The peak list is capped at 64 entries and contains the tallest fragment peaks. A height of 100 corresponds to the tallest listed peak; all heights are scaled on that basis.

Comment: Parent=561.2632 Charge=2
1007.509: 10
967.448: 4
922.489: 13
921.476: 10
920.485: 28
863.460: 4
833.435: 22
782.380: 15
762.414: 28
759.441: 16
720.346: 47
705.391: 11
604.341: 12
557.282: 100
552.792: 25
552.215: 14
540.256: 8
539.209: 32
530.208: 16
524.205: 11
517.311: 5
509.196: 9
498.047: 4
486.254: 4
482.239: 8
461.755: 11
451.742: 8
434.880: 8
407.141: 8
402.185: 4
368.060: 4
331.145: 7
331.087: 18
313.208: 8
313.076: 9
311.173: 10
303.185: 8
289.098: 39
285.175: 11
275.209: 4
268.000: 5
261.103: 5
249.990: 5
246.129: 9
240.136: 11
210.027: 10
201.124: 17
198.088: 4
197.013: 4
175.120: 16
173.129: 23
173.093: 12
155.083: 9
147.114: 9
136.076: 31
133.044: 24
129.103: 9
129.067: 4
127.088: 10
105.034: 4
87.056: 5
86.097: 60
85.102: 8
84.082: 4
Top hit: AGC(cam)LYPNNGR [99%]
Chemical formula: C46H72N16O15S
Theoretical neutral mass: 1120.5084 Da
Bond coverage: 5 of 9
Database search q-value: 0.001
Fragment annotation:
- immonium L/I, 86.097
- immonium N, 87.056
- b2, 129.067
- immonium C(cam), 133.044
- immonium Y, 136.076
- y1, 175.120
- a3, 261.103
- b3, 289.098
- int. GC(cam)L, 331.145
- b4, 402.185
- y5-17, 540.256
- y5, 557.282
- y6, 720.346
- y7, 833.435
Likely interfering peptide: LSGTGTSGATLR, 2+, precursor 560.80. Ions: b2 201.124, y5 517.311, y6 604.341, y7 705.391, y8 762.414, y9 863.460, y10 920.485

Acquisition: Proteolytic enzyme: trypsin. Data acquired on Q Exactive.